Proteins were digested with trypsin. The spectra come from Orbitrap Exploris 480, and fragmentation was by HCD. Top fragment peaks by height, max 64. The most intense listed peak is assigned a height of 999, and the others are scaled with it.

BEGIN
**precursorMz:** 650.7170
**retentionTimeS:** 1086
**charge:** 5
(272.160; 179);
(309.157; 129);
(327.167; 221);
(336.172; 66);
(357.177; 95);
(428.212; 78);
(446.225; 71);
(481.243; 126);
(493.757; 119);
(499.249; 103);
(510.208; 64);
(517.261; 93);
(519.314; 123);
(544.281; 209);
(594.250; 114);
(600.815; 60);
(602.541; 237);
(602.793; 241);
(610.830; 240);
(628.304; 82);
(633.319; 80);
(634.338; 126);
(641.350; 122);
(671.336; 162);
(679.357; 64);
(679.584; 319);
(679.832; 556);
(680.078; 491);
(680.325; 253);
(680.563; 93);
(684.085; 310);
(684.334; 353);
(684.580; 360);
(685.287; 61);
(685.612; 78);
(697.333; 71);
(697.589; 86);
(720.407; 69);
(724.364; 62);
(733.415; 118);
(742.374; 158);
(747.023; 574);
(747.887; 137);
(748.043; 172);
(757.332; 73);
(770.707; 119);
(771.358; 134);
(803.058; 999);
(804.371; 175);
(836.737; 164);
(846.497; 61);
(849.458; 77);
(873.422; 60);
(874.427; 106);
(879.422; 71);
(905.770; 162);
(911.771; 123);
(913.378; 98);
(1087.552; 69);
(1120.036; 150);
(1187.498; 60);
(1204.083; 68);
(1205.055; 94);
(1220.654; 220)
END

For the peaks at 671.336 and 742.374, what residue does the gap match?
Peak-to-peak difference 71.038; matches alanine (A), residue mass 71.037.

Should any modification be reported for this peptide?
No.

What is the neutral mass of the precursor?
Evaluating 5 × (m/z − 1.00728) gives 3248.549 Da.

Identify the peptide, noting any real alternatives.
SSSIAAPGATPAPEEHHDHHPNYLVDGTTIK
Reliability: 99%
Could also be: none found

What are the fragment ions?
{"272.16": "internal SIA", "309.16": "y6-NH3^2", "327.17": "internal PGAT", "357.18": "b4-H2O", "428.21": "b5-H2O", "446.23": "b5", "499.25": "b6-H2O", "517.26": "b6", "519.31": "y5", "610.83": "y11^2", "634.34": "y6", "671.34": "b8", "679.36": "y12^2", "724.36": "b9-H2O", "733.42": "y7", "742.37": "b9", "747.02": "y19^3", "747.89": "y13^2", "770.71": "y20^3", "803.06": "y21^3", "836.74": "y22^3", "846.50": "y8", "879.42": "y24^3", "911.77": "y25^3", "1120.04": "y19^2", "1204.08": "y21^2", "1220.65": "y11"}

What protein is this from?
Cytochrome c oxidase subunit 1 (ctaD, Q1CZF1), residues 4 to 34.

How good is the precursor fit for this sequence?
A theoretical m/z of 650.7170 puts the error at 0.0 ppm.